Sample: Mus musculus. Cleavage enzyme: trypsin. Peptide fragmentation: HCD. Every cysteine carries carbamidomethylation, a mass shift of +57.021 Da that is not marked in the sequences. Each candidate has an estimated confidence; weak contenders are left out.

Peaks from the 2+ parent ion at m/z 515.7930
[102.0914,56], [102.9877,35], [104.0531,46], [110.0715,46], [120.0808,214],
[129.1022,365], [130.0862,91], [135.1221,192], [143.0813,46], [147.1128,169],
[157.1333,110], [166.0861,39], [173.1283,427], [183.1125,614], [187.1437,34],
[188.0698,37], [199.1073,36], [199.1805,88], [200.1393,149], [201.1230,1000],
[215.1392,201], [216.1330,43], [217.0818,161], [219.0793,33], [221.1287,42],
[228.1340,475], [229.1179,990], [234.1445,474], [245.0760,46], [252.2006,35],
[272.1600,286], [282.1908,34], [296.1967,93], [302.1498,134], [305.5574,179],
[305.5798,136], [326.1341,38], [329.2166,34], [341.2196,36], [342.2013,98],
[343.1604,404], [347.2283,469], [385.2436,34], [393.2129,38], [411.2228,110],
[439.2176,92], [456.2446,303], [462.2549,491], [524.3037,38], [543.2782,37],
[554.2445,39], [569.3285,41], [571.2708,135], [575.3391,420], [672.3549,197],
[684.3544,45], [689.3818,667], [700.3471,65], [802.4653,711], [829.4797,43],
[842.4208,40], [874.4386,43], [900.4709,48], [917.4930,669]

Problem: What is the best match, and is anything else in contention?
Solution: LDLNLDLSK
ID confidence: high

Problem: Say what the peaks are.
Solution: 129.10: y1-H2O, 130.09: y1-NH3, 147.11: y1, 200.14: int LN-CO, 201.12: a2, 216.13: y2-H2O, 228.13: int LN, 229.12: b2, 234.14: y2, 329.22: y3-H2O, 341.22: int LNL, 342.20: b3, 343.16: int DLN, 347.23: y3, 439.22: b4-NH3, 456.24: b4, 462.25: y4, 569.33: b5, 575.34: y5, 672.35: y6-NH3, 684.35: b6, 689.38: y6, 802.47: y7, 900.47: y8-NH3, 917.49: y8

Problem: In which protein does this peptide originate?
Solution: NADH dehydrogenase [ubiquinone] flavoprotein 3, mitochondrial (Ndufv3, Q8BK30), residues 81 to 89.

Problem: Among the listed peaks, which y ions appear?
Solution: y1, y2, y3, y4, y5, y6, y7 and y8.

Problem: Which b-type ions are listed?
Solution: b2, b3, b4, b5 and b6.